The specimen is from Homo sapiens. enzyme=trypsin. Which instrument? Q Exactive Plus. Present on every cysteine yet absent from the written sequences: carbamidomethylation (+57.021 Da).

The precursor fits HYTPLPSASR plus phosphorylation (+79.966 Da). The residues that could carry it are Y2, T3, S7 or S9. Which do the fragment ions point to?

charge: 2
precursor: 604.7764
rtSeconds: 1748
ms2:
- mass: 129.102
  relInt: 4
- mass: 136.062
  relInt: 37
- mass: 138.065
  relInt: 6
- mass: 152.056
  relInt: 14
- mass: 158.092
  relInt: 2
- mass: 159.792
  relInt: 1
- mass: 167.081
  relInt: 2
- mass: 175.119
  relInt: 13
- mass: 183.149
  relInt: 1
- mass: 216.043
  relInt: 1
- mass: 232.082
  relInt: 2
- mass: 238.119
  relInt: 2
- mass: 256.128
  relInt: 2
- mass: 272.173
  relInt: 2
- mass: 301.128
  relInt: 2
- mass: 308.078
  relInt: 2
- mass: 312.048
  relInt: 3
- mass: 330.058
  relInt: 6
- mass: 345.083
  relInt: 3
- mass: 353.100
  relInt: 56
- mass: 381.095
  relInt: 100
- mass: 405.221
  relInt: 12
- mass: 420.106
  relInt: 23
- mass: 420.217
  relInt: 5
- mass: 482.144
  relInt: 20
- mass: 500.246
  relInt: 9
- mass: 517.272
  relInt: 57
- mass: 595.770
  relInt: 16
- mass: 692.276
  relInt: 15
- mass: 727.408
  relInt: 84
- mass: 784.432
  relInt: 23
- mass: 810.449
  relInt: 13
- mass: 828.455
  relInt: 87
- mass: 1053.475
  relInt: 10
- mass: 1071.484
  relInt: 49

The modification sits at Y2, so the peptide is HY(ph)TPLPSASR. Looking at b2 at 381.095 and y8 at 828.455, the match is with Y2, not with T3. Compatible with b2 at 381.095, y7 at 727.408 and y8 at 828.455: Y2. Not compatible: S7. b2 at 381.095, y7 at 727.408 and y8 at 828.455 can be explained by Y2 but not by S9.

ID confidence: very strong, 99%
What each peak is:
158.092	y1-NH3
175.119	y1
216.043	imm. Y(ph)
238.119	internal-PSA-H2O
256.128	internal-PSA
345.083	internal-Y(ph)T
353.100	a2
381.095	b2
420.217	y4
482.144	b3
500.246	y5-NH3
517.272	y5
595.770	parent-H2O++
692.276	b5
727.408	y7
810.449	y8-H2O
828.455	y8
1053.475	y9-H2O
1071.484	y9